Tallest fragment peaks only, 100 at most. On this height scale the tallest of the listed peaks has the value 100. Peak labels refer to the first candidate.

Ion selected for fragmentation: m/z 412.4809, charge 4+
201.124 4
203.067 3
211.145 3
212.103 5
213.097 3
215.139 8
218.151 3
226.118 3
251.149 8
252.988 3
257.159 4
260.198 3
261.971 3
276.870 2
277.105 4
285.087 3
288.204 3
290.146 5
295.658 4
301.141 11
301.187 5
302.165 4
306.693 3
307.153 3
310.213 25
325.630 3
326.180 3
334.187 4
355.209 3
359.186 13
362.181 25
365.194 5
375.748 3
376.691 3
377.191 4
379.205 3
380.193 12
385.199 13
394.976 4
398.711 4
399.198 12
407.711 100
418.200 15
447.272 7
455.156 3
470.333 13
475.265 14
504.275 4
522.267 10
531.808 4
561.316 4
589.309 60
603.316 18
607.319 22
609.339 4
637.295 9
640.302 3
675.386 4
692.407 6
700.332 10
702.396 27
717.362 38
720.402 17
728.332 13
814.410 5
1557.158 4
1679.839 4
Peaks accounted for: 290.15 = y2, 418.20 = y3, 603.32 = y4, 302.17 = y4(2+), 717.36 = y5, 359.19 = y5(2+), 814.41 = y6, 407.71 = y6(2+), 380.19 = b3, 607.32 = b5, 720.40 = b6, 700.33 = y5-NH3, 398.71 = y6-H2O(2+), 399.20 = y6-NH3(2+), 362.18 = b3-H2O, 475.27 = b4-H2O, 589.31 = b5-H2O, 702.40 = b6-H2O, 215.14 = a2, 692.41 = a6, 211.15 = internal IP, 212.10 = internal PN, 251.15 = internal LH, 365.19 = internal HIN, 640.30 = internal PNK[Carbamidomethyl]QD
Proposed peptide: ELHINLIPNK[Carbamidomethyl]QDR 0.90
Precursor error: +2.7 ppm; Matched intensity: 67%; Bond coverage: 8 of 12; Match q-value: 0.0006; Precursor neutral mass: 1645.894 Da

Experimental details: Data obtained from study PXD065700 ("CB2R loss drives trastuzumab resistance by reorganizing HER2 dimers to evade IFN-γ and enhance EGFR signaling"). Sample origin: Homo sapiens. Conditions of this sample: strain: HEK293T; material: cells; genotype: HER2 overexpression. enzyme=trypsin. Spectra from Q Exactive, fragmentation method HCD.